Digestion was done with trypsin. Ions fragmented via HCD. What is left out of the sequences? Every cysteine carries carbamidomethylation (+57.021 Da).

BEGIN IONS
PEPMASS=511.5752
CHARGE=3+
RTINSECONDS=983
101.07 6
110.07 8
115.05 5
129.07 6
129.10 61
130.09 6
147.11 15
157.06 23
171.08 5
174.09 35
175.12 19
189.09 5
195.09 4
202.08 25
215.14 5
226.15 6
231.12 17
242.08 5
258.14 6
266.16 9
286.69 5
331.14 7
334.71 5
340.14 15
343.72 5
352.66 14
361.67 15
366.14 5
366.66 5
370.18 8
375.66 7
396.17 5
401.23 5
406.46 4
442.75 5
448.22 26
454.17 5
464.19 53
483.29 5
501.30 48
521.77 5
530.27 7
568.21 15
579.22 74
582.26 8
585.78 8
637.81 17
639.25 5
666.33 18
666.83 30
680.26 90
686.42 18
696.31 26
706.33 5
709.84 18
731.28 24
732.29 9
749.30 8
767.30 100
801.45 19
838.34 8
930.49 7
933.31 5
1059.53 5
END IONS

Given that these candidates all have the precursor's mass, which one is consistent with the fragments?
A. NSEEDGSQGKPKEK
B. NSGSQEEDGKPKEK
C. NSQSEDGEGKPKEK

Answer B: NSGSQEEDGKPKEK. The b and y ions that match come to 7 for A, 14 for B and 7 for C.

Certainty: 99%
Fragment assignments: Q immonium (101.07); y1-H2O+ (129.10); y1-NH3+ (130.09); y1+ (147.11); a2+ (174.09); b2+ (202.08); b3-NH3+ (242.08); y2-H2O+ (258.14); y6-H2O++ (334.71); y6++ (343.72); y7++ (401.23); y4-H2O+ (483.29); y4+ (501.30); y9-NH3++ (521.77); y9++ (530.27); y10-NH3++ (585.78); y11++ (637.81); y12++ (666.33); y12++ M+1 (666.83); y6+ (686.42); y13++ (709.84); b7+ (732.29); y7+ (801.45); y8+ (930.49); y9+ (1059.53)
Another precursor seems to contribute: KHGGSDNASTDCER/3 at m/z 511.88, with y1+ (175.12); b2+ (266.16); y3+ (464.19); y4+ (579.22); b6+ (582.26); y5+ (680.26); b7+ (696.31); y6+ (767.30); y7+ (838.34)